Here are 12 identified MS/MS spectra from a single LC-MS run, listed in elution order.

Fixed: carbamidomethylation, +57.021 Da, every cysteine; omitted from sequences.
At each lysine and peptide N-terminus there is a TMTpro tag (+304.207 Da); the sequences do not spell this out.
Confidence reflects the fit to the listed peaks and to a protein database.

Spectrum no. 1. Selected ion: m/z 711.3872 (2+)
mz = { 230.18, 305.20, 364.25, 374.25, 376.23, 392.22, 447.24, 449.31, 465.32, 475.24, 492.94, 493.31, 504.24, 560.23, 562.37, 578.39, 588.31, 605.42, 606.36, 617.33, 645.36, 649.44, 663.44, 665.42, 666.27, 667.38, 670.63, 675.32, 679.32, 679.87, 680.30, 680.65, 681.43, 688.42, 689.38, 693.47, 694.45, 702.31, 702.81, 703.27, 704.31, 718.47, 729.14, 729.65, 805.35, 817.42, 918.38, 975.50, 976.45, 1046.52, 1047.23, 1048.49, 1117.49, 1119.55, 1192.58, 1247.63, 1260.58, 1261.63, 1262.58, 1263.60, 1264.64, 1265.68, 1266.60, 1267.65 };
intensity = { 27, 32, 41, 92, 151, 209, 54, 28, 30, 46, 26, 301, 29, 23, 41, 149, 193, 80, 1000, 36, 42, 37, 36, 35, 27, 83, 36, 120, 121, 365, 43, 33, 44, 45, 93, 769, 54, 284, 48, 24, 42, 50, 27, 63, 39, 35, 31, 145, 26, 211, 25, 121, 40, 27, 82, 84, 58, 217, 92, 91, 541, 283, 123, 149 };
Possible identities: {"AAGTLSGGEAQR": "99%"}
Modifications: only the fixed ones | Share of listed intensity explained: 23% | Bond coverage: 10 of 11 | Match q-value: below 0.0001 | Observed mass: 1420.760 Da | Residues whose order the peaks leave open: G8-E9
Fragment matches: 374.25 (y3) | 376.23 (b1) | 447.24 (b2) | 504.24 (b3) | 560.23 (y5) | 588.31 (b4-NH3) | 605.42 (b4) | 617.33 (y6) | 702.31 (parent-H2O^2) | 704.31 (y7) | 718.47 (b5) | 805.35 (b6) | 817.42 (y8) | 918.38 (y9) | 975.50 (y10) | 976.45 (y10 iso1) | 1046.52 (y11) | 1048.49 (b9) | 1119.55 (b10) | 1247.63 (b11)

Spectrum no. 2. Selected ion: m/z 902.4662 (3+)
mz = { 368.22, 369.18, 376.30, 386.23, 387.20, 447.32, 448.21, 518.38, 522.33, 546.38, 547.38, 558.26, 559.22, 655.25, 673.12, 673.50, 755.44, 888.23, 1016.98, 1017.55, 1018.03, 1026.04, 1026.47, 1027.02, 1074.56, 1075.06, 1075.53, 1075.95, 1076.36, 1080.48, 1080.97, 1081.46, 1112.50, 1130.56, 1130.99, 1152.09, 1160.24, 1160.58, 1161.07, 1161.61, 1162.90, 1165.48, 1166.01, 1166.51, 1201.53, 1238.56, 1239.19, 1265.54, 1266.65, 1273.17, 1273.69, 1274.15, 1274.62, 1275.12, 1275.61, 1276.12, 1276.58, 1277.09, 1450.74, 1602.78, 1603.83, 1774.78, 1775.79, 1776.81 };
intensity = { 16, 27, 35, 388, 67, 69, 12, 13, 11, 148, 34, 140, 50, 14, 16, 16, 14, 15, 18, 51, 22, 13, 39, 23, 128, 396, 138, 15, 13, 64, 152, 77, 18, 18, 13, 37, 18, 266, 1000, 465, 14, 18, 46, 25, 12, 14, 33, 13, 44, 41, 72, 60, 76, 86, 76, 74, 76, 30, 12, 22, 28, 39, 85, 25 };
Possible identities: {"AAVPSGASTGAFEAIELRDGDPNR": "90%"}
Modifications: only the fixed ones | Share of listed intensity explained: 53% | Bond coverage: 7 of 23 | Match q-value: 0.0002 | Observed mass: 2704.377 Da | Residues whose order the peaks leave open: P4-G10, A11-E13, A14-D19, G20-D21, P22-R24
Fragment matches: 369.18 (y3-NH3) | 376.30 (b1) | 386.23 (y3) | 387.20 (y3 iso1) | 447.32 (b2) | 448.21 (b2 iso1) | 546.38 (b3) | 547.38 (b3 iso1) | 558.26 (y5) | 559.22 (y5 iso1) | 1075.06 (b19^2) | 1075.53 (a10) | 1080.97 (y21^2) | 1161.07 (b21^2) | 1166.51 (y10-H2O) | 1450.74 (b13) | 1602.78 (y14)

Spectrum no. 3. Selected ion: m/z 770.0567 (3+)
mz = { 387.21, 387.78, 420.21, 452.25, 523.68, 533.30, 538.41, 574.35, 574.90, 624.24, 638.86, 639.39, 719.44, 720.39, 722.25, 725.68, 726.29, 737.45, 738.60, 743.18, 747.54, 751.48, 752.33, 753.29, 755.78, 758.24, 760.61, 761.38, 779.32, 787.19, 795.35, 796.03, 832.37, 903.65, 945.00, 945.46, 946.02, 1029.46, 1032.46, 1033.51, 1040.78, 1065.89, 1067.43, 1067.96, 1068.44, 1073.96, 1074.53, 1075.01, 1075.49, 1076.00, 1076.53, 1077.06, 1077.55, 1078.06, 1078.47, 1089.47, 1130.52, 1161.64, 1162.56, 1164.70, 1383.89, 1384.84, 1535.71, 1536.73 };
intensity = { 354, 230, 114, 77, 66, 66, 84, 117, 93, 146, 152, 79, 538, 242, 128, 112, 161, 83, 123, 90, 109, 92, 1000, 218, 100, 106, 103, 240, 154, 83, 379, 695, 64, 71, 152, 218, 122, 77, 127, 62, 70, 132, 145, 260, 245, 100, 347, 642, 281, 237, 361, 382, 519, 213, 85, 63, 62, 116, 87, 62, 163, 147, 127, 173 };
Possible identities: {"DIADLAEETGTDEEALRR": "99%"}
Modifications: only the fixed ones | Share of listed intensity explained: 28% | Bond coverage: 10 of 17 | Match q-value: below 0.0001 | Observed mass: 2307.148 Da | Residues whose order the peaks leave open: A3-D4, G10-D12, E13-R17
Fragment matches: 387.21 (y6^2) | 420.21 (b1) | 452.25 (b6^2) | 523.68 (y9^2) | 533.30 (b2) | 574.35 (y10^2) | 638.86 (y11^2) | 719.44 (b4) | 720.39 (b4 iso1) | 795.35 (y14^2) | 832.37 (b5) | 903.65 (b6) | 945.46 (y17^2) | 1029.46 (y9-NH3) | 1032.46 (b7) | 1033.51 (b7 iso1) | 1067.96 (b17^2) | 1130.52 (y10-NH3) | 1161.64 (b8) | 1162.56 (b8 iso1) | 1535.71 (b12)

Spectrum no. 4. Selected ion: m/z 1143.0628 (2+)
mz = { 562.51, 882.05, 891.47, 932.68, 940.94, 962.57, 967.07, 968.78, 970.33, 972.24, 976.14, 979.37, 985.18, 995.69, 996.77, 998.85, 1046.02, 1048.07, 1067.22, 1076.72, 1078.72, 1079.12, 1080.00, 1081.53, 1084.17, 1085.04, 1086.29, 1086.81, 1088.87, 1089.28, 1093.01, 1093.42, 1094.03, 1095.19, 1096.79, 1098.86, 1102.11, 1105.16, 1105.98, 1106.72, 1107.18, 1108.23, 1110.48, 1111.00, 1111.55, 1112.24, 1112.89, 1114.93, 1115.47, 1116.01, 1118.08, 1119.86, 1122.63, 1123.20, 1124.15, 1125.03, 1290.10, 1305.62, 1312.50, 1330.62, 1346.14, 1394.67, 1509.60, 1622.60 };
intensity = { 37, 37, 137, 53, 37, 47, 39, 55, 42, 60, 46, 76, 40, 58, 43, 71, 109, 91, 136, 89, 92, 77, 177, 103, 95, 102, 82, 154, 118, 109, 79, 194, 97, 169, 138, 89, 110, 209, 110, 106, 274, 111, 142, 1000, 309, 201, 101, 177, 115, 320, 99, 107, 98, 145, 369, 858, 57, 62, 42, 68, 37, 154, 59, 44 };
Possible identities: {"GTVTLDGEDVLEM(ox)SVDER": "90%"}
Modifications: oxidation on M13 | Share of listed intensity explained: 8% | Bond coverage: 6 of 17 | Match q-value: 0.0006 | Observed mass: 2284.111 Da | Residues whose order the peaks leave open: T2-V3, G7-D9, V10-R18
Fragment matches: 562.51 (b3) | 891.47 (b6) | 962.57 (y17^2) | 1093.42 (y9) | 1394.67 (y12) | 1509.60 (y13) | 1622.60 (y14)

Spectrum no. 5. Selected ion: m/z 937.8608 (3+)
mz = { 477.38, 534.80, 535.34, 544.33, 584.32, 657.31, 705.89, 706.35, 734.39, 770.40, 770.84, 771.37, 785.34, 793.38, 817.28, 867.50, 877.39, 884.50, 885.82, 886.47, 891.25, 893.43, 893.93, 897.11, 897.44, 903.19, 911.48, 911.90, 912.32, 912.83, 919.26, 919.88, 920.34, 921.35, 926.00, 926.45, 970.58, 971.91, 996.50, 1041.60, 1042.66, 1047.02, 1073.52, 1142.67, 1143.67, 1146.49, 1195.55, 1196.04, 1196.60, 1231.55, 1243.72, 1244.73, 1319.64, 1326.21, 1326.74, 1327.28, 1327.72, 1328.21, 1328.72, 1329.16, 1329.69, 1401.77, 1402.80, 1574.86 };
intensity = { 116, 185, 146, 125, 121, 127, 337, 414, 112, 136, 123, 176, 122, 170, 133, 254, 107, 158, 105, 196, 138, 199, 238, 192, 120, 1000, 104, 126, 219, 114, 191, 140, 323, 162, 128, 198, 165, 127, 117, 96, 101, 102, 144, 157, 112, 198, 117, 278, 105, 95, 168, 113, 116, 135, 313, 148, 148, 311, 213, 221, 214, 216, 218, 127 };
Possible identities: {"KTDDVAGDGTTTATVLAQALVR": "99%"}
Modifications: only the fixed ones | Share of listed intensity explained: 25% | Bond coverage: 13 of 21 | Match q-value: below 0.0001 | Observed mass: 2810.561 Da | Residues whose order the peaks leave open: K1-D3, A6-D8, A17-V21
Fragment matches: 477.38 (b3^2) | 534.80 (b4^2) | 584.32 (b5^2) | 657.31 (y6) | 706.35 (b8^2) | 734.39 (b9^2) | 770.40 (y7) | 886.47 (b12^2) | 970.58 (y9) | 971.91 (b14^2) | 1041.60 (y10) | 1142.67 (y11) | 1143.67 (y11 iso1) | 1243.72 (y12) | 1244.73 (y12 iso1) | 1319.64 (b21^2) | 1401.77 (y14) | 1402.80 (y14 iso1)

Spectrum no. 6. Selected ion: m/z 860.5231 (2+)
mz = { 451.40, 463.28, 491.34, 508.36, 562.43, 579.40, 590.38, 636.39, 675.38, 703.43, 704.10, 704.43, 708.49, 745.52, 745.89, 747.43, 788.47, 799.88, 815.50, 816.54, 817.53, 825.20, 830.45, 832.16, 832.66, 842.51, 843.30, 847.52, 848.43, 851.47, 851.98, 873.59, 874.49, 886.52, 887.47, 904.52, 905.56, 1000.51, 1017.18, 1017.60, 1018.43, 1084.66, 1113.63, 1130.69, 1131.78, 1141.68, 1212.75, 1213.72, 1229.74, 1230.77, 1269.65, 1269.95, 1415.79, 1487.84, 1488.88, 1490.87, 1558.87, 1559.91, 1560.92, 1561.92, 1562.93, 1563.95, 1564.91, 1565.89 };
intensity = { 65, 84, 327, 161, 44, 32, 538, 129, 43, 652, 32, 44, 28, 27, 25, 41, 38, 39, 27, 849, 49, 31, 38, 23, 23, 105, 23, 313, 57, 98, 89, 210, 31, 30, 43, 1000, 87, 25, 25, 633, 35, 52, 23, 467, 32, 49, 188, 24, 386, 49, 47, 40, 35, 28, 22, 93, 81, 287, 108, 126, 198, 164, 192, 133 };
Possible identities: {"WVILGPNGAGK": "99%"}
Modifications: only the fixed ones | Share of listed intensity explained: 76% | Bond coverage: 9 of 10 | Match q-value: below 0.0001 | Observed mass: 1719.032 Da | Residues whose order the peaks leave open: P6-N7
Fragment matches: 451.40 (y1) | 463.28 (a1) | 491.34 (b1) | 508.36 (y2) | 579.40 (y3) | 590.38 (b2) | 636.39 (y4) | 675.38 (a3) | 703.43 (b3) | 788.47 (a4) | 816.54 (b4) | 817.53 (b4 iso1) | 830.45 (y6-NH3) | 847.52 (y6) | 848.43 (y6 iso1) | 851.47 (parent-H2O^2) | 873.59 (b5) | 874.49 (b5 iso1) | 886.52 (y7-H2O) | 887.47 (y7-NH3) | 904.52 (y7) | 905.56 (y7 iso1) | 1000.51 (y8-NH3) | 1017.60 (y8) | 1018.43 (y8 iso1) | 1084.66 (b7) | 1130.69 (y9) | 1131.78 (y9 iso1) | 1141.68 (b8) | 1212.75 (b9) | 1213.72 (b9 iso1) | 1229.74 (y10) | 1230.77 (y10 iso1) | 1269.65 (b10)

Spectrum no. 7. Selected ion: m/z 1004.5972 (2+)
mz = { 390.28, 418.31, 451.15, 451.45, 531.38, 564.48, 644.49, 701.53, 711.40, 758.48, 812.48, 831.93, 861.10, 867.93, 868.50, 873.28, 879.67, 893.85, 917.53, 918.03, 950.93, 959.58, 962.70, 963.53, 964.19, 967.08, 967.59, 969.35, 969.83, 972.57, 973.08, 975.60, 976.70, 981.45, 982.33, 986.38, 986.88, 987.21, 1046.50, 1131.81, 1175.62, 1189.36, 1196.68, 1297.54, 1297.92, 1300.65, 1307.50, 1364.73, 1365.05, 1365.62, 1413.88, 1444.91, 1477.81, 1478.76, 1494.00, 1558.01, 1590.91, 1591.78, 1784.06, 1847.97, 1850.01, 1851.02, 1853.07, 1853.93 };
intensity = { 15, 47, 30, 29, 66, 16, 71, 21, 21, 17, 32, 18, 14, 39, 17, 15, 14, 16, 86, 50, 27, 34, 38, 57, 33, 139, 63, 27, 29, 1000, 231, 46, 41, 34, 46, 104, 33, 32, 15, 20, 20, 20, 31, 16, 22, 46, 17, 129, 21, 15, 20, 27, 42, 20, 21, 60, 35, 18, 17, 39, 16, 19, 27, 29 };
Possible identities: {"LLIGGGM(ox)AYTFLK": "99%"}
Modifications: oxidation on M7 | Share of listed intensity explained: 23% | Bond coverage: 11 of 12 | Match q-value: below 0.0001 | Observed mass: 2007.180 Da | Residues whose order the peaks leave open: G6-M7
Fragment matches: 390.28 (a1) | 418.31 (b1) | 451.45 (y1) | 531.38 (b2) | 564.48 (y2) | 644.49 (b3) | 701.53 (b4) | 711.40 (y3) | 758.48 (b5) | 812.48 (y4) | 962.70 (b7) | 975.60 (y5) | 1175.62 (y7-H2O) | 1196.68 (b9) | 1364.73 (y10) | 1444.91 (b11) | 1477.81 (y11) | 1478.76 (y11 iso1) | 1558.01 (b12) | 1590.91 (y12) | 1591.78 (y12 iso1)

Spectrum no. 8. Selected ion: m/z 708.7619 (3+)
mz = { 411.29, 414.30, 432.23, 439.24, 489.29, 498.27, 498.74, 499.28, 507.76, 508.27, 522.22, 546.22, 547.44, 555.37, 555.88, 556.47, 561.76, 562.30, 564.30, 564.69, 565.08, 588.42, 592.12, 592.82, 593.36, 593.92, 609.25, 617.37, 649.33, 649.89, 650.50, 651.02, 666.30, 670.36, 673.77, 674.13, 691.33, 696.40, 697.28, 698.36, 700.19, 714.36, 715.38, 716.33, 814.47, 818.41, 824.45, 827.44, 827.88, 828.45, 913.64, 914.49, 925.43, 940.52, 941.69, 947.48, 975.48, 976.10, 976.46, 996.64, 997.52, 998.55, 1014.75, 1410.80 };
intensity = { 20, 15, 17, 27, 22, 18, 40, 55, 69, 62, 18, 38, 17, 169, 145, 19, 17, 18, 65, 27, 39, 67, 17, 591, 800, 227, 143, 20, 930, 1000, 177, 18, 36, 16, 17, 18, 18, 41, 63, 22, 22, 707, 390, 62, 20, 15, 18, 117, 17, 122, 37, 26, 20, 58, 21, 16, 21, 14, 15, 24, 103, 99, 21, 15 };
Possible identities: {"IGLPEVTLGLLPAGGGVTR": "99%"}
Modifications: only the fixed ones | Share of listed intensity explained: 52% | Bond coverage: 11 of 18 | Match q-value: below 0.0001 | Observed mass: 2123.264 Da | Residues whose order the peaks leave open: I1-L3, P4-V6, G15-T18
Fragment matches: 489.29 (y5) | 499.28 (y11^2) | 546.22 (y6) | 555.88 (y12^2) | 588.42 (b3) | 593.36 (b9^2) | 617.37 (y7) | 649.89 (b10^2) | 696.40 (y8-H2O) | 714.36 (y8) | 715.38 (y8 iso1) | 827.44 (y9) | 913.64 (b6) | 914.49 (b6 iso1) | 940.52 (y10) | 941.69 (y10 iso1) | 975.48 (b18^2) | 996.64 (b7-H2O) | 997.52 (y11)

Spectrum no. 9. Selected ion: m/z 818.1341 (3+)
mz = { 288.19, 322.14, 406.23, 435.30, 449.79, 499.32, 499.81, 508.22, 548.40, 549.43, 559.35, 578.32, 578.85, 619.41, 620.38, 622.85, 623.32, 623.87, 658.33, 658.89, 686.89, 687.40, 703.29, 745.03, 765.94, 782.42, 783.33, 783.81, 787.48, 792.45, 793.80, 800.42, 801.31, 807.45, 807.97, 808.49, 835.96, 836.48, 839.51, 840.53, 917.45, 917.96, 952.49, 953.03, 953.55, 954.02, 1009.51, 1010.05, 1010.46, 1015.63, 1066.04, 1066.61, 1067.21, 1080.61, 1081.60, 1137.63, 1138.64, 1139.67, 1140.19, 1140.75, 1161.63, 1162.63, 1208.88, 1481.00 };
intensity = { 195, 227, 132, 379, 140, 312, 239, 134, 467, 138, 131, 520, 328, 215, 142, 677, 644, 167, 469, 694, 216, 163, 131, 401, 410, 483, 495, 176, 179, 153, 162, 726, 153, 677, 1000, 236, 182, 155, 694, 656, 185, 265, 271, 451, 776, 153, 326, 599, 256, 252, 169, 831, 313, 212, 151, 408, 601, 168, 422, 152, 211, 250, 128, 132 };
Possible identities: {"TPVNVTVTGAAGQIGYALLFR": "90%"}
Modifications: only the fixed ones | Share of listed intensity explained: 36% | Bond coverage: 12 of 20 | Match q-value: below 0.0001 | Observed mass: 2451.380 Da | Residues whose order the peaks leave open: P2-V7, T8-A10, F20-R21
Fragment matches: 322.14 (y2) | 406.23 (b1) | 435.30 (y3) | 548.40 (y4) | 549.43 (y4 iso1) | 619.41 (y5) | 622.85 (b10^2) | 658.33 (b11^2) | 686.89 (b12^2) | 782.42 (y6) | 787.48 (a5) | 807.45 (b14^2) | 835.96 (b15^2) | 839.51 (y7) | 952.49 (y8) | 953.03 (b17^2) | 1010.05 (b18^2) | 1015.63 (b7) | 1066.04 (b19^2) | 1080.61 (y9) | 1081.60 (y9 iso1) | 1137.63 (y10)

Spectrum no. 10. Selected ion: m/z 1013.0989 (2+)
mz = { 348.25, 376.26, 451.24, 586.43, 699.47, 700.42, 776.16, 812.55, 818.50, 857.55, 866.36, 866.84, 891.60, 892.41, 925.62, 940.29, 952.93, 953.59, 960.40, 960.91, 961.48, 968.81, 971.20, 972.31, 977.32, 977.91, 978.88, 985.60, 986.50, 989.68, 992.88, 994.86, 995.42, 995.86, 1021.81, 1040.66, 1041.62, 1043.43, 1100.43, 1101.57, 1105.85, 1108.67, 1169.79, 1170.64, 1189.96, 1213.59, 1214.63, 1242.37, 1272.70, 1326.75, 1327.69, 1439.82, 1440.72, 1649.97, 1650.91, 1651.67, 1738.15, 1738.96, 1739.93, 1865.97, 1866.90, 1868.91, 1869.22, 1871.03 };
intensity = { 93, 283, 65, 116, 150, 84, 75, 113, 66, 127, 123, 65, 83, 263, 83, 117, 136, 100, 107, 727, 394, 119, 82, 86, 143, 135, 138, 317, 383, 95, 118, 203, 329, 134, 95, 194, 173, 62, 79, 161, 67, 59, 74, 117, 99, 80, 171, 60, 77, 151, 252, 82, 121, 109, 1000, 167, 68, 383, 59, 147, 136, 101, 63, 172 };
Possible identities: {"APLLLLDEPTAALDLR": "99%"}
Modifications: only the fixed ones | Share of listed intensity explained: 20% | Bond coverage: 8 of 15 | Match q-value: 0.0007 | Observed mass: 2024.183 Da | Residues whose order the peaks leave open: P2-L3, P9-D14, L15-R16
Fragment matches: 348.25 (a1) | 376.26 (b1) | 586.43 (b3) | 699.47 (b4) | 700.42 (b4 iso1) | 812.55 (b5) | 925.62 (b6) | 985.60 (y9) | 1040.66 (b7) | 1100.43 (y10) | 1169.79 (b8) | 1213.59 (y11) | 1326.75 (y12) | 1439.82 (y13) | 1649.97 (y15) | 1738.15 (b14)

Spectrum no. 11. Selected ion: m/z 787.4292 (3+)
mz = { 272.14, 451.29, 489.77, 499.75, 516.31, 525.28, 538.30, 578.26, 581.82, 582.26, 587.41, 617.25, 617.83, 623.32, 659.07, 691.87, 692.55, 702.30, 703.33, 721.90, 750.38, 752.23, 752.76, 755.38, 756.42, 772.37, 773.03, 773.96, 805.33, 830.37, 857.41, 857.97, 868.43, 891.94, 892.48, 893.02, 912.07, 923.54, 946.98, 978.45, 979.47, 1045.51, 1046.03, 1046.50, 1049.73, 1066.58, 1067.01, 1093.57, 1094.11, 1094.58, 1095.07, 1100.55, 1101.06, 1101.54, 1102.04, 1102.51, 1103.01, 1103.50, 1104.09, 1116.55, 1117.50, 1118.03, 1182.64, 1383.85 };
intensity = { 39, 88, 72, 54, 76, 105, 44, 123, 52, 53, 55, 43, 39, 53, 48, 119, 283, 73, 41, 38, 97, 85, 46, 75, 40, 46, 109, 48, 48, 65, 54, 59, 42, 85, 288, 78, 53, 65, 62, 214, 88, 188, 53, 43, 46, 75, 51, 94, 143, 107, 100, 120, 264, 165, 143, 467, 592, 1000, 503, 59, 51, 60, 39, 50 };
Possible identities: {"TGDTALDALAELIEQSRPR": "90%"}
Modifications: only the fixed ones | Share of listed intensity explained: 22% | Bond coverage: 10 of 18 | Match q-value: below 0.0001 | Observed mass: 2359.266 Da | Residues whose order the peaks leave open: T1-D3, T4-A5, L6-D7, E11-I13, E14-Q15, S16-R17
Fragment matches: 272.14 (y2) | 525.28 (b8^2) | 578.26 (b3) | 581.82 (b9^2) | 617.25 (b10^2) | 691.87 (y12^2) | 750.38 (b5) | 755.38 (y6-NH3) | 756.42 (y6-NH3 iso1) | 772.37 (y6) | 868.43 (y7-NH3) | 892.48 (y16^2) | 923.54 (b15^2) | 978.45 (b7) | 979.47 (b7 iso1) | 1045.51 (b17^2) | 1093.57 (b18^2)

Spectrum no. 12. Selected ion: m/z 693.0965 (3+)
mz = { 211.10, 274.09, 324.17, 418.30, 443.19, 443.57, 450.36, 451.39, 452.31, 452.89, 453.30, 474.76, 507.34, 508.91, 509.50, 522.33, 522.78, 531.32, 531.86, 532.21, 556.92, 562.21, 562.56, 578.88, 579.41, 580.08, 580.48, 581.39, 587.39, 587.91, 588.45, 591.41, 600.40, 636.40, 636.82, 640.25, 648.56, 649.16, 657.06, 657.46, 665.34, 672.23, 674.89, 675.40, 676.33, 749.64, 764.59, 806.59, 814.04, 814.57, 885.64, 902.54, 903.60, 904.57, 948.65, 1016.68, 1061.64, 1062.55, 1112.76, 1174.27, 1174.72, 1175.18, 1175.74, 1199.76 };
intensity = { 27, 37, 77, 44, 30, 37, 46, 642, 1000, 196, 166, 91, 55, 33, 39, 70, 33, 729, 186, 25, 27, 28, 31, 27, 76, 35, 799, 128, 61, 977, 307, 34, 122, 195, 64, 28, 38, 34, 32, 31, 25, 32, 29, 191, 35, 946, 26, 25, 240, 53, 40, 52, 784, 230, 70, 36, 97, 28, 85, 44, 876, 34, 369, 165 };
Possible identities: {"ISSIQDLLPLLEK": "99%"}
Modifications: only the fixed ones | Share of listed intensity explained: 75% | Bond coverage: 7 of 12 | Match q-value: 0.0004 | Observed mass: 2076.268 Da | Residues whose order the peaks leave open: S2-D6
Fragment matches: 418.30 (b1) | 451.39 (y1) | 452.31 (y5^2) | 474.76 (b6^2) | 508.91 (y6^2) | 522.33 (b7-H2O^2) | 531.32 (b7^2) | 578.88 (b8-H2O^2) | 580.48 (y2) | 581.39 (y2 iso1) | 587.91 (b8^2) | 636.40 (b9^2) | 675.40 (y3-H2O) | 676.33 (y3-H2O iso1) | 749.64 (b11^2) | 806.59 (y4) | 814.04 (b12^2) | 885.64 (y5-H2O) | 903.60 (y5) | 904.57 (y5 iso1) | 948.65 (b6) | 1016.68 (y6) | 1061.64 (b7) | 1062.55 (b7 iso1) | 1112.76 (y7-NH3) | 1174.72 (b8)

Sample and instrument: Organism of origin: Streptomyces formicae. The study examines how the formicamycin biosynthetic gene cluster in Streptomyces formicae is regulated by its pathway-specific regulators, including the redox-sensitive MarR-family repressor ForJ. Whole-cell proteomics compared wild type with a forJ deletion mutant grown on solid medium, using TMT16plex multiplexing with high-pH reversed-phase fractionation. The proteins were cleaved with trypsin. The instrument in this experiment was Orbitrap Eclipse; ions were fragmented by CID. Fragment tolerance: 0.5 m/z.